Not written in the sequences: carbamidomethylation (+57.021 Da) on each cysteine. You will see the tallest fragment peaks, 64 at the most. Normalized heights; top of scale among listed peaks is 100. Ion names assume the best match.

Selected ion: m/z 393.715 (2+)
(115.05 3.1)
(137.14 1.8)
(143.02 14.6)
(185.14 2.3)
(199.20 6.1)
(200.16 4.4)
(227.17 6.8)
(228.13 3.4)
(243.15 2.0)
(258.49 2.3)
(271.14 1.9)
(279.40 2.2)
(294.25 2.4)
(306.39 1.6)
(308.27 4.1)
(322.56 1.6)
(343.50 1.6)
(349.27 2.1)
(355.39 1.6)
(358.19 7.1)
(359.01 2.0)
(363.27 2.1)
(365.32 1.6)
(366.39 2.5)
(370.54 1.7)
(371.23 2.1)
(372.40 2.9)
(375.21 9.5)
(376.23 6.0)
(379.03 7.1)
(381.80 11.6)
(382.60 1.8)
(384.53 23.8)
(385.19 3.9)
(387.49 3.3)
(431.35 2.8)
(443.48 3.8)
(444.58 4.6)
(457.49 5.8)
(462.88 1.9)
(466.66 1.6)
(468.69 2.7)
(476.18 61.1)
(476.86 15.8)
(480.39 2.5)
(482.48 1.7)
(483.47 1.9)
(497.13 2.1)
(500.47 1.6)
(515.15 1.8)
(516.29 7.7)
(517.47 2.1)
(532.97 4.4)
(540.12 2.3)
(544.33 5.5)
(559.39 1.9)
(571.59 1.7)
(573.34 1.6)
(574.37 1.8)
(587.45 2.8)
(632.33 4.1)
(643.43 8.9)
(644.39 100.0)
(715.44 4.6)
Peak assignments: 516.29: y4, 587.45: y5 +A, 644.39: y6 +G, 715.44: y7 +A, 143.02: b2 +AA, 200.16: b3 +G, 632.33: b7, 115.05: a2, 243.15: a4, 384.53: p-H2O(2+), 517.47: y4+i
Interpretation: AAGADFVK[+8.0142]
Est. probability: 0.99
Chemical formula: C29[13C]6H55N7[15N]2O11
Backbone bonds with an ion: 5 of 7
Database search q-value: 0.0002
Protein match: Deoxyribose-phosphate aldolase 1 (deoC1, P61108)
Neutral mass: 785.415 Da
Order taken from the database: D5-V7

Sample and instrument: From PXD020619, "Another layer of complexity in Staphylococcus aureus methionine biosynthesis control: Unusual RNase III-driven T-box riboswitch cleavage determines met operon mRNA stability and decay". Species sampled: Staphylococcus aureus subsp. aureus str. Newman. For digestion, trypsin was used. Fragmentation used: CID. Fragments were measured at unit resolution, so match them within 0.5 m/z.